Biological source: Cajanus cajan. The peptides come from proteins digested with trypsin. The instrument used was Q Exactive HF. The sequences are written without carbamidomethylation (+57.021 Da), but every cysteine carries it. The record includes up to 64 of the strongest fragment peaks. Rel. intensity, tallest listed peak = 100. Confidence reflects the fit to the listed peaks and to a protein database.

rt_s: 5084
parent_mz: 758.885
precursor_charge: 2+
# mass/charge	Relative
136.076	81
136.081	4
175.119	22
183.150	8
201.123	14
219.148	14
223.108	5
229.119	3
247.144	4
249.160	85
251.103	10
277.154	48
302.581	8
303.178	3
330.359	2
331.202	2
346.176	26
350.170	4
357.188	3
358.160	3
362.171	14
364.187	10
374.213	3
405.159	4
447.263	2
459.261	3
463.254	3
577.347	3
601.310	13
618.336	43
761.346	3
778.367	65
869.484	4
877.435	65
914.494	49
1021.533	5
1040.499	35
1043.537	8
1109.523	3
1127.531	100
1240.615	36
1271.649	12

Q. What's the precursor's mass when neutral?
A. Take the m/z, subtract 1.00728, multiply what remains by 2, and you get 1515.755 Da.

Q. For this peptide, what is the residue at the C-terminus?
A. R, that is, arginine.

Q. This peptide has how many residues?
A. 12 residues in total.

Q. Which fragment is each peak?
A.
175.12: y1
303.18: y2
374.21: y3
618.34: y5
778.37: y6
877.44: y7
1040.50: y8
1127.53: y9
1240.62: y10
277.15: b2
357.19: y3-NH3
601.31: y5-NH3
761.35: y6-NH3
1109.52: y9-H2O
459.26: b4-H2O
249.16: a2
201.12: internal-IS
223.11: internal-SY-CO
251.10: internal-SY
346.18: internal-YIS-H2O
350.17: internal-SYV
364.19: internal-YIS
405.16: internal-CPF
463.25: internal-ISYV
136.08: immonium Y

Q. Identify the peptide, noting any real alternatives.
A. LYISYVCPFAQR
Certainty: very strong

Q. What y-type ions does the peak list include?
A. y1, y2, y3, y5, y6, y7, y8, y9 and y10.

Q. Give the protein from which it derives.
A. glutathione transferase (KK1_010067, A0A151TUS7), residues 44 to 55.